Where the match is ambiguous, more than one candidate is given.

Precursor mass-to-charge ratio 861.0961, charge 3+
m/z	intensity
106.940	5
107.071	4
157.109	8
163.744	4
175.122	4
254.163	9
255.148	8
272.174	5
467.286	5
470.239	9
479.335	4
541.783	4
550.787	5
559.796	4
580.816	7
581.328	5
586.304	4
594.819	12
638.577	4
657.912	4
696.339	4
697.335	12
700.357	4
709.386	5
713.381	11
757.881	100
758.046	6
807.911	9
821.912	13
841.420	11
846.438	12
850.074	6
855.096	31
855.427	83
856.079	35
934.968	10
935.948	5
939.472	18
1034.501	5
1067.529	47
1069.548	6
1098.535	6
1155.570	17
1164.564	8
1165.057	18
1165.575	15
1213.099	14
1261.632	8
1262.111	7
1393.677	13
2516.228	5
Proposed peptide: RPGRPTGPGGPSAPGGDGAPEAQQNPR (confidence 90%)
Mods: none
Chemical formula: C106H169N39O37
Calculated mass: 2580.2542 Da
Mass error: +4.8 ppm
Matched intensity: 74%
Bond coverage: 12 of 26
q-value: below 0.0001
Neutral mass: 2580.266 Da
Ion assignments:
106.940	5	n/a
107.071	4	n/a
157.109	8	y1-H2O
163.744	4	n/a
175.122	4	y1
254.163	9	b2
255.148	8	y2-NH3
272.174	5	y2
467.286	5	b4
470.239	9	y8++
479.335	4	n/a
541.783	4	n/a
550.787	5	b12-NH3++
559.796	4	n/a
580.816	7	n/a
581.328	5	n/a
586.304	4	b13-NH3++
594.819	12	b13++
638.577	4	n/a
657.912	4	n/a
696.339	4	y6-NH3
697.335	12	y14++
700.357	4	b16++
709.386	5	n/a
713.381	11	y6
757.881	100	b17++
758.046	6	n/a
807.911	9	n/a
821.912	13	b19++
841.420	11	n/a
846.438	12	n/a
850.074	6	n/a
855.096	31	precursor-H2O+++
855.427	83	precursor-NH3+++
856.079	35	n/a
934.968	10	b21++
935.948	5	n/a
939.472	18	y8
1034.501	5	b23++
1067.529	47	y10
1069.548	6	n/a
1098.535	6	b24++
1155.570	17	b25++
1164.564	8	y25++
1165.057	18	y25++ iso1
1165.575	15	n/a
1213.099	14	y26++
1261.632	8	n/a
1262.111	7	n/a
1393.677	13	y14
2516.228	5	n/a

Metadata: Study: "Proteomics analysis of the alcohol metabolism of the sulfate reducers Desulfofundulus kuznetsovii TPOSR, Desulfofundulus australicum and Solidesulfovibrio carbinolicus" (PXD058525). Sample details: material: cells; genotype: wild type; treatment: electron donor: ethanol; dose: 20 mM; medium: sulfate basal medium with cobalt and vitamin B12; time: mid-exponential phase. enzyme=trypsin. The spectra come from Orbitrap Exploris 480, and fragmentation was by HCD.